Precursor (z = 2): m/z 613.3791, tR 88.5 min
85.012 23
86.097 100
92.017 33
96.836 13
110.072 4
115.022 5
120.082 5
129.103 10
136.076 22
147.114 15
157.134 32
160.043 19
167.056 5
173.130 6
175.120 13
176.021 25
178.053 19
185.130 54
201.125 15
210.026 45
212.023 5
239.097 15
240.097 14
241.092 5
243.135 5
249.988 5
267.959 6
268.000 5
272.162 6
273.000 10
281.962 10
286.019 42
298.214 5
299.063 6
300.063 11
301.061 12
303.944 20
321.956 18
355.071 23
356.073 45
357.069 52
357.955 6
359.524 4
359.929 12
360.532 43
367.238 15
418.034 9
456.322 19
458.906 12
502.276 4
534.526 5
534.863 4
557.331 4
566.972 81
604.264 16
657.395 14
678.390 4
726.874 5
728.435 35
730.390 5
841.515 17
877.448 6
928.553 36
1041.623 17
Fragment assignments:
y1 147.114
y4 456.322
y6 657.395
y7 728.435
y8 841.515
y9 928.553
b2 185.130
b3 298.214
y1-H2O 129.103
b4-H2O 367.238
a2 157.134
int. ALS 272.162
imm L/I 86.097
Putative IDs:
- IALSIANSPLVK (99%)
Precursor mass error: -0.4 ppm | Bond coverage: 7 of 11 | Neutral mass: 1224.744 Da | Residues whose order the peaks leave open: I1-A2, N7-S8, P9-V11

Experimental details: The peptides result from digestion with trypsin. Tandem mass spectra were obtained on Q Exactive.